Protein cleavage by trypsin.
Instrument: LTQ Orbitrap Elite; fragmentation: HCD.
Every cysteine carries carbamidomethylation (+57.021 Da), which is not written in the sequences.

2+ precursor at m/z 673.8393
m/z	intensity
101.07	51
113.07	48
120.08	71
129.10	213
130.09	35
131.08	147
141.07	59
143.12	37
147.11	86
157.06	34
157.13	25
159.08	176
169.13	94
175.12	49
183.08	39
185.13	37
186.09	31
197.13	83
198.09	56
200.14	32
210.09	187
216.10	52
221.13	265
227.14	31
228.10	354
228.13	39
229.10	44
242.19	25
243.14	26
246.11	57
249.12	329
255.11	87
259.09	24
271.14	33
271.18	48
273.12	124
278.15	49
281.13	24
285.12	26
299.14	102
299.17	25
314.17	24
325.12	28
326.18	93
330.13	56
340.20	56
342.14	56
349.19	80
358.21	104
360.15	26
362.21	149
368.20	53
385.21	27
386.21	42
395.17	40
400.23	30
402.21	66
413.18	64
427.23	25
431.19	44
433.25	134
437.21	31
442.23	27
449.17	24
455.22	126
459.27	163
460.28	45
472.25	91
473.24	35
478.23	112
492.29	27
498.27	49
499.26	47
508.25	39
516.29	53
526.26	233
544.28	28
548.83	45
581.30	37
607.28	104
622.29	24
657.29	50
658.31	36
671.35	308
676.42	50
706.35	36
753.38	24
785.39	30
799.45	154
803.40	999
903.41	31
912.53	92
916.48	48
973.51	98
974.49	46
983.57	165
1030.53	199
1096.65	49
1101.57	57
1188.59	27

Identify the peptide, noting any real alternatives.
ASSAGGIPVEEAMK (almost certain)

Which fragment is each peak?
803.40 [y7]; 228.10 [b3-H2O]; 526.26 [int PVEEA]; 129.10 [y1-H2O]; 1030.53 [y10]; 159.08 [b2]; 131.08 [a2]; 455.22 [int PVEE]; 273.12 [int SAGG]; 478.23 [y4]; 607.28 [y5]; 299.14 [b4-H2O]; 973.51 [y9]; 326.18 [int PVE]; 147.11 [y1]; 349.19 [y3]; 402.21 [y7^2+]; 413.18 [b6-H2O]; 141.07 [b2-H2O]; 246.11 [b3]; 1101.57 [y11]; 198.09 [int SAG-H2O]; 330.13 [int EEA]; 216.10 [int SAG]; 657.29 [int PVEEAM]; 278.15 [y2]; 916.48 [y8]; 431.19 [b6]; 706.35 [y6]; 130.09 [y1-NH3]; 186.09 [int AGG]; 785.39 [y7-H2O]; 544.28 [b7]; 1188.59 [y12]; 299.17 [int AGGI]

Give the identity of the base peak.
m/z 803.40 is y7: the last 7 residues (PVEEAMK), charge 1+.